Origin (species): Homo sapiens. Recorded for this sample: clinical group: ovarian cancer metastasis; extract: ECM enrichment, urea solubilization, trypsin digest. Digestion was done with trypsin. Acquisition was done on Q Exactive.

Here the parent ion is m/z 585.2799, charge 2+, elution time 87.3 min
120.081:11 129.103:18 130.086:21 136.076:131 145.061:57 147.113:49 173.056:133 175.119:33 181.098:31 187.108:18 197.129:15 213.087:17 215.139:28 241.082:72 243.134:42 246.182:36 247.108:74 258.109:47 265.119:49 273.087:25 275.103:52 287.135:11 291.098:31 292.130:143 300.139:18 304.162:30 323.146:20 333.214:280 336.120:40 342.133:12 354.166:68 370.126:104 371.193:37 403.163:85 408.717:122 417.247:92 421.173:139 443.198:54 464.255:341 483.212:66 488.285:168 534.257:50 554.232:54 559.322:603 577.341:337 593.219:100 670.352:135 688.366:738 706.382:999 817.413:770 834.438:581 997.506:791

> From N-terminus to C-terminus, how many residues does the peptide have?
Its length is 9 residues.

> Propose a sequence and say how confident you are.
[Carbamyl]-EYQELMSVK
ID confidence: high, 90%

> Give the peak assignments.
706.382 [y6], 997.506 [y8], 817.413 [y7-NH3], 688.366 [y6-H2O], 834.438 [y7], 464.255 [y4], 577.341 [y5], 333.214 [y3], 292.130 [internal YQ], 421.173 [internal YQE], 173.056 [b1], 136.076 [imm(Y)], 408.717 [y7-H2O(2+)], 593.219 [b4], 403.163 [internal YQE-H2O], 145.061 [a1], 534.257 [internal YQEL], 147.113 [y1], 258.109 [internal QE], 243.134 [internal EL], 336.120 [b2], 371.193 [internal QEL], 246.182 [y2], 215.139 [internal EL-CO], 130.086 [y1-NH3], 187.108 [internal SV], 129.103 [y1-H2O]

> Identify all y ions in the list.
y1, y2, y3, y4, y5, y6, y7 and y8.